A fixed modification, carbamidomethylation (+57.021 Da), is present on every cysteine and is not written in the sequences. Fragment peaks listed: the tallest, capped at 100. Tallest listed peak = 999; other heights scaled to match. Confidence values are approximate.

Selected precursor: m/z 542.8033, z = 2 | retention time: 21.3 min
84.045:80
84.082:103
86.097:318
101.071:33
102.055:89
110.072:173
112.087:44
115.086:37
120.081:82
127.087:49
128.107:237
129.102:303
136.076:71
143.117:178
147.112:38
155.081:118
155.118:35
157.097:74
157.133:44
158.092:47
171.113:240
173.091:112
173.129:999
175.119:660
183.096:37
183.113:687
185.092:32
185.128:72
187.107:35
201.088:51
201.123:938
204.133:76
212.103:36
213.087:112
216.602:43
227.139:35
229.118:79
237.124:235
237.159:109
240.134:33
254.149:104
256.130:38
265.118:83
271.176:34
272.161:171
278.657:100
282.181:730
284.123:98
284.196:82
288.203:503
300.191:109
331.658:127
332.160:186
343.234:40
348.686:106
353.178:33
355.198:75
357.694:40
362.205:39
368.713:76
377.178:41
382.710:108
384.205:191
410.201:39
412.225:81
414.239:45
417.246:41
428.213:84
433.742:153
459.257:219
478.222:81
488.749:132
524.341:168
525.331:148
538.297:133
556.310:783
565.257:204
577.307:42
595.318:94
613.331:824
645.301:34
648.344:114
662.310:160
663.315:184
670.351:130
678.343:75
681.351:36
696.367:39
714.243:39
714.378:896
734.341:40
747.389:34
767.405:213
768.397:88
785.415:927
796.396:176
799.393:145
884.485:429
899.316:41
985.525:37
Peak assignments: 147.112 (y1); 204.133 (y2); 362.205 (y4); 459.257 (y5); 556.310 (y6); 278.657 (y6++); 613.331 (y7); 714.378 (y8); 357.694 (y8++); 785.415 (y9); 884.485 (y10); 985.525 (y11); 201.123 (b2); 300.191 (b3); 129.102 (y1-H2O); 187.107 (y2-NH3); 538.297 (y6-H2O); 595.318 (y7-H2O); 696.367 (y8-H2O); 348.686 (y8-H2O++); 767.405 (y9-H2O); 768.397 (y9-NH3); 384.205 (y9-H2O++); 433.742 (y10-H2O++); 183.113 (b2-H2O); 282.181 (b3-H2O); 173.129 (a2); 127.087 (int GP-CO); 143.117 (int VA-CO); 155.081 (int GP); 171.113 (int VA); 173.091 (int AT); 254.149 (int TVA-H2O); 256.130 (int TGP); 272.161 (int TVA); 410.201 (int PPGTG); 84.082 (imm K-NH3)
Possible sequences:
1. VTVATGPPGTGK (prob. 0.99)
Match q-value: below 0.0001
Protein: EF-hand domain-containing protein (FRAAL2455, Q0RMZ2)
Measured neutral mass: 1083.592 Da
Probable second peptide in the scan: TYAKDVPDAPSTSDR (3+, m/z 541.59): 175.119 (y1); 265.118 (b2); 377.178 (y3); 565.257 (y5); 662.310 (y6); 678.343 (b6)

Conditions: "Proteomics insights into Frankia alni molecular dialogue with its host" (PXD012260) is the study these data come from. Sample species: Frankia alni ACN14a. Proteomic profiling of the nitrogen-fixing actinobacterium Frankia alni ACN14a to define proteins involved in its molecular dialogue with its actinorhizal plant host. Recorded for this sample: strain: ACN14a. Protease: trypsin. Instrument used: Q Exactive.